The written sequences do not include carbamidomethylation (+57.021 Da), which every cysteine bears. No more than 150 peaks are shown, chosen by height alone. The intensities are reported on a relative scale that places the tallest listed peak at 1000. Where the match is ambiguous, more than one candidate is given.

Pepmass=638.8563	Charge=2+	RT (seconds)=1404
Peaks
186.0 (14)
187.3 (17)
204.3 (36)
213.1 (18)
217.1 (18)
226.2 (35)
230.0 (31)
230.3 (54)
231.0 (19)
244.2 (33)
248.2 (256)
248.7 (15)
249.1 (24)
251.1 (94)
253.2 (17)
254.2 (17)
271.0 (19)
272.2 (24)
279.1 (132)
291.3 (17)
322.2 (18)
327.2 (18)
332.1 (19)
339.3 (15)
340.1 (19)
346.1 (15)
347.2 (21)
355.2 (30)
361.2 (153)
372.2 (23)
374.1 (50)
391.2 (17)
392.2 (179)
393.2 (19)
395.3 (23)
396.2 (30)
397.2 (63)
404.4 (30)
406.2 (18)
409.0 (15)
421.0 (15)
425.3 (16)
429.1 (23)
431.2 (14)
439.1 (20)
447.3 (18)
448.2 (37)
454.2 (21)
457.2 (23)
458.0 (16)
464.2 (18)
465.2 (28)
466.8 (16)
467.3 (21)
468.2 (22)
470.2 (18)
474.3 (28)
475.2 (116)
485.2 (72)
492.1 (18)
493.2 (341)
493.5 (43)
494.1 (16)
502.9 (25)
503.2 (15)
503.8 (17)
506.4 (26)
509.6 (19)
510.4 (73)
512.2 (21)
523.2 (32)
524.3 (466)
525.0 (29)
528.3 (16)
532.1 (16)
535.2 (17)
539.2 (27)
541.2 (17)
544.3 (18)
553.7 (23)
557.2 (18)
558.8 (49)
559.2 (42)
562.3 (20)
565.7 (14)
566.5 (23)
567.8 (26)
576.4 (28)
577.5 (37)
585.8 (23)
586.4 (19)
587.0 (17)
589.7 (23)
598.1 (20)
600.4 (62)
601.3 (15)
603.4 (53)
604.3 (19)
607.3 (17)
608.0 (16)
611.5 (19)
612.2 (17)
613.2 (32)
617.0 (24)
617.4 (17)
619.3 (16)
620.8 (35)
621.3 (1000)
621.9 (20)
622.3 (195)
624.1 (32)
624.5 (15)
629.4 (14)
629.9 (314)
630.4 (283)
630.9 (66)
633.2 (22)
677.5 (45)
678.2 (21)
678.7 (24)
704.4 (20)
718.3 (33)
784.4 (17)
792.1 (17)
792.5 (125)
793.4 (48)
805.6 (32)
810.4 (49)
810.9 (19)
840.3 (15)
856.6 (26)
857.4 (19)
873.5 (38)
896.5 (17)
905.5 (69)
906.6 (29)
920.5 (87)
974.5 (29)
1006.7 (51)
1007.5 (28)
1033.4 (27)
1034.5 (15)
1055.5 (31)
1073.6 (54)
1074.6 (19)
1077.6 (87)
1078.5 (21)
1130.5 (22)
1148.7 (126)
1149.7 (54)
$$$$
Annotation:
204.3  y2
355.2  b4-NH3
372.2  b4
404.4  y4
467.3  b5-H2O
468.2  b5-NH3
475.2  y5
485.2  b5
576.4  y6
600.4  b6
601.3  b6 iso1
629.9  precursor-H2O++
677.5  y7
792.5  y8
793.4  y8 iso1
856.6  b9-NH3
873.5  b9
905.5  y9
906.6  y9 iso1
974.5  b10
1006.7  y10
1007.5  y10 iso1
1055.5  b11-H2O
1073.6  b11
1074.6  b11 iso1
1077.6  y11
1078.5  y11 iso1
1148.7  y12
1149.7  y12 iso1
Proposed peptides:
#1 KAATIDTTATVGK	0.99
Mods: none
Calculated mass: 1275.7034 Da
Precursor mass error: -4.2 ppm
Matched intensity: 22%
Source protein: Uncharacterized protein (AB1Y20_011558, A0AB34IJH0)
Protein positions: 38-50
Protein's organism: Prymnesium parvum
Neutral mass: 1275.698 Da
Stretches of unproven order: G12-K13

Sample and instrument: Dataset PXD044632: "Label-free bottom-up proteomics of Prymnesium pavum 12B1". This sample is of Prymnesium parvum origin. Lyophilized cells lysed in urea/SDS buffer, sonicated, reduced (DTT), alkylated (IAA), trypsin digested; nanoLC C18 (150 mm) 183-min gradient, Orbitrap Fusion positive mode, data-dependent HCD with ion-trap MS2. Conditions of this sample: strain: 12B1; material: lyophilized cell pellet; extract: tryptic peptides (urea/SDS lysate). Proteolysis was carried out with trypsin. The instrument in this experiment was Orbitrap Fusion; ions were fragmented by CID. Low-resolution MS/MS; allow 0.5 m/z on fragment masses.